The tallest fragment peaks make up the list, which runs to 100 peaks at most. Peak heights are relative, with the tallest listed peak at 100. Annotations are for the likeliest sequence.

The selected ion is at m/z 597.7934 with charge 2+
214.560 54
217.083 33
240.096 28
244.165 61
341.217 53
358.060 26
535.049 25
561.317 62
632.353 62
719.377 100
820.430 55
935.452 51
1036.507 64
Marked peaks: 561.317 (y3 +K(lac)WR); 632.353 (y4 +A); 719.377 (y5 +S); 820.430 (y6 +T); 935.452 (y7 +D); 1036.507 (y8 +T); 217.083 (internal TD)
Best candidate: SATDTSAK(lac)WR, probability 90%
Matched intensity: 63% | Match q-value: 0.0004 | Precursor neutral mass: 1193.572 Da | Order not shown by the fragments: S1-A2, K8-R10

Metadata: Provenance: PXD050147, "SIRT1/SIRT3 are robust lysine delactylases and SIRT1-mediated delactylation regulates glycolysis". Species sampled: Homo sapiens. Recorded for this sample: strain: HepG2; material: cells; health: hepatoblastoma; genotype: SIRT1 knockout; extract: lysine lactylation peptide enrichment (pan anti-Kla). The sample was digested using trypsin. The peptide ions were fragmented by HCD; the mass spectrometer was Q Exactive HF.